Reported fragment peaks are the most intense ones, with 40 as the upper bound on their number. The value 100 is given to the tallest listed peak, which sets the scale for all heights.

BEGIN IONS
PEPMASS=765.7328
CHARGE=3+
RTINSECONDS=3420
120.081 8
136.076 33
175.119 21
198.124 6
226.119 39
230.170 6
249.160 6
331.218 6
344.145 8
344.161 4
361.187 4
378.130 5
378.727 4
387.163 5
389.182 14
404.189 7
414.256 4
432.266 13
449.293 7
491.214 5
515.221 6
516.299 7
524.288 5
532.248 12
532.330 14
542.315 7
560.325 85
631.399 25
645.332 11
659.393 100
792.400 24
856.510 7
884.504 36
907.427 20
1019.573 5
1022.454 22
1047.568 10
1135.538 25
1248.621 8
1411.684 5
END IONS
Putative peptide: [TMT6plex]-TTQVPQYILDDFIQNDR
Certainty: firm
Modified residues: a TMT 6/10/11-plex tag on the N-terminus
Molecular formula: C99[13C]4H160N25[15N]O33
Monoisotopic mass: 2294.1746 Da
Precursor error: +0.9 ppm
Cleavages seen: 14 of 16
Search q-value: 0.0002
From protein: ATP-dependent RNA helicase A (Dhx9, A0A8I6ABZ7)
Organism: Rattus norvegicus
Stretches of unproven order: P5-Q6, N15-D16
Ions assigned: 175.119 -> y1; 404.189 -> y3; 532.248 -> y4; 645.332 -> y5; 792.400 -> y6; 907.427 -> y7; 1022.454 -> y8; 1135.538 -> y9; 1248.621 -> y10; 1411.684 -> y11; 331.218 -> b1; 432.266 -> b2; 560.325 -> b3; 659.393 -> b4; 884.504 -> b6; 1047.568 -> b7; 387.163 -> y3-NH3; 515.221 -> y4-NH3; 414.256 -> b2-H2O; 542.315 -> b3-H2O; 532.330 -> a3; 631.399 -> a4; 856.510 -> a6; 1019.573 -> a7; 198.124 -> PQ-CO internal; 226.119 -> PQ internal; 344.145 -> LDD internal; 378.130 -> DDF internal; 389.182 -> PQY internal; 491.214 -> LDDF internal; 120.081 -> immonium F; 136.076 -> immonium Y; 230.170 -> intact tag

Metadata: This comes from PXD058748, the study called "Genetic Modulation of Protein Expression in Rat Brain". The sample derives from Rattus norvegicus. Sample conditions: material: whole brain. For digestion, trypsin was used. The measurements used Orbitrap Fusion as the mass spectrometer and HCD for fragmentation.